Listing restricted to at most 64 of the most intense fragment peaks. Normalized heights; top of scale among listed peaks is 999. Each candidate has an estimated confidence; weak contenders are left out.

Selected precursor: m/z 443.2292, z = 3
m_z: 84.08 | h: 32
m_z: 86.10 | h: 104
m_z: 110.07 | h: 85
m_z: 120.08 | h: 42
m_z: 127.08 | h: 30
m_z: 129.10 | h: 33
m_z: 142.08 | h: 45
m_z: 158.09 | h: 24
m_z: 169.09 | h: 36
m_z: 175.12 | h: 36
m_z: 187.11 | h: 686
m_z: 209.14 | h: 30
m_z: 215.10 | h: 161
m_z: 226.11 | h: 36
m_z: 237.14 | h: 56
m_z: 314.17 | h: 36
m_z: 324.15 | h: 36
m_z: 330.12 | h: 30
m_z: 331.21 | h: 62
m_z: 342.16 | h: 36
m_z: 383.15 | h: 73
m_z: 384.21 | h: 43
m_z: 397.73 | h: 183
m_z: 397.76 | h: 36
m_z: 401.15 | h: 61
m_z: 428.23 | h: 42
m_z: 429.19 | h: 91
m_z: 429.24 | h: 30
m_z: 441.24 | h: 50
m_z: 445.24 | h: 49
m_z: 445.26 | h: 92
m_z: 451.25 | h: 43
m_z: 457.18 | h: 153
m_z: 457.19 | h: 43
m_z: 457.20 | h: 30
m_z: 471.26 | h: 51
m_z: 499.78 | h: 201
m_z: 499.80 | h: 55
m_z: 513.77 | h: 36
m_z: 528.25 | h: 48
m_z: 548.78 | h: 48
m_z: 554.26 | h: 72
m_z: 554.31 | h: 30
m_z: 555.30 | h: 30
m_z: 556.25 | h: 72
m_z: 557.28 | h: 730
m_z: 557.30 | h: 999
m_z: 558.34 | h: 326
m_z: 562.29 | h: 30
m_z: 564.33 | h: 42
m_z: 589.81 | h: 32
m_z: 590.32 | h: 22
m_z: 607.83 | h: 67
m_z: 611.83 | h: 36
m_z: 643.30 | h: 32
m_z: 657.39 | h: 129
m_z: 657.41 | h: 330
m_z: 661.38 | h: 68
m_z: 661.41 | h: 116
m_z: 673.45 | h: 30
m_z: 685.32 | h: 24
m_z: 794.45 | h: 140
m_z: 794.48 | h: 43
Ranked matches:
- DVDGFHVINVGR (confidence 99%)
Modifications: none
Chemical formula: C58H90N18O18
Calculated monoisotopic mass: 1326.6680 Da
Backbone bonds with an ion: 10 of 11
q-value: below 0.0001
Protein: Bifunctional methylenetetrahydrofolate dehydrogenase/cyclohydrolase, mitochondrial (MTHFD2, P13995)
Protein's organism: Homo sapiens
Neutral mass: 1326.666 Da
Order not shown by the fragments: D1-V2
Assigned peaks:
| m/z | ion |
|---|---|
| 86.10 | immonium L/I |
| 110.07 | immonium H |
| 120.08 | immonium F |
| 158.09 | y1-NH3 |
| 175.12 | y1 |
| 187.11 | a2 |
| 209.14 | int(HV-CO) |
| 215.10 | b2 |
| 237.14 | int(HV) |
| 331.21 | y3 |
| 342.16 | int(GFH) |
| 397.73 | y7(2+) |
| 428.23 | y4-NH3 |
| 445.26 | y4 |
| 471.26 | y8(2+) |
| 499.78 | y9(2+) |
| 548.78 | b10(2+) |
| 557.30 | y10(2+) |
| 558.34 | y5 |
| 657.41 | y6 |
| 794.45 | y7 |

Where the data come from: The sample was prepared from Homo sapiens. Sample details: strain: 414C2 induced pluripotent stem cell line; material: cells. Protease: trypsin. Run on TripleTOF 5600.